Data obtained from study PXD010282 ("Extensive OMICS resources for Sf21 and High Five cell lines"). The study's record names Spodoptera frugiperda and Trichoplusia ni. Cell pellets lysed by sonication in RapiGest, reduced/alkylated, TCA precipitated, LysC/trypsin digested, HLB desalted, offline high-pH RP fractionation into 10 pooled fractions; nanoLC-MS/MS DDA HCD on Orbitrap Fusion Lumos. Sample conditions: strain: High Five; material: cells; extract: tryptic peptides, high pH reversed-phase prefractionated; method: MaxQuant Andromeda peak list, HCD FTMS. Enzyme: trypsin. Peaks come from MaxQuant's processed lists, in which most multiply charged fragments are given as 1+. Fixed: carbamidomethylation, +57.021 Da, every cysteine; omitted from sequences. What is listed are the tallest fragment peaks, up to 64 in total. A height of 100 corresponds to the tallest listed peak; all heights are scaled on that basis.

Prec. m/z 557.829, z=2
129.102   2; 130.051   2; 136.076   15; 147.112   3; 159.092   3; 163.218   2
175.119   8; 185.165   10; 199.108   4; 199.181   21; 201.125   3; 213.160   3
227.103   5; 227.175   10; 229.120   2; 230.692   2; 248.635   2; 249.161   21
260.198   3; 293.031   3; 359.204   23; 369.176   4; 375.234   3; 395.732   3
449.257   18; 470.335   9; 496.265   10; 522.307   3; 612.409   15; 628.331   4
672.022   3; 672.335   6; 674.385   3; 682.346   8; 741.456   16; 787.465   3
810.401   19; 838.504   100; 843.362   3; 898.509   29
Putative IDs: {"YLPEAAPILK": 0.99}
Chemical formula: C54H87N11O14; Monoisotopic mass: 1113.6434 Da; Share of listed intensity explained: 56%; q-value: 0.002; From protein: Histone acetyltransferase KAT6B-like (LOC113502405, A0A7E5WGE6); Neutral mass: 1113.643 Da; Stretches of unproven order: Y1-L2, P7-I8
Ion assignments:
129.102 → y(1)-H2O
136.076 → Y immonium
147.112 → y(1)
199.108 → internal PE-CO
199.181 → internal IL-CO
227.103 → internal PE
227.175 → internal IL
249.161 → a(2)
260.198 → y(2)
369.176 → internal PEAA
470.335 → y(4)
612.409 → y(6)
741.456 → y(7)
838.504 → y(8)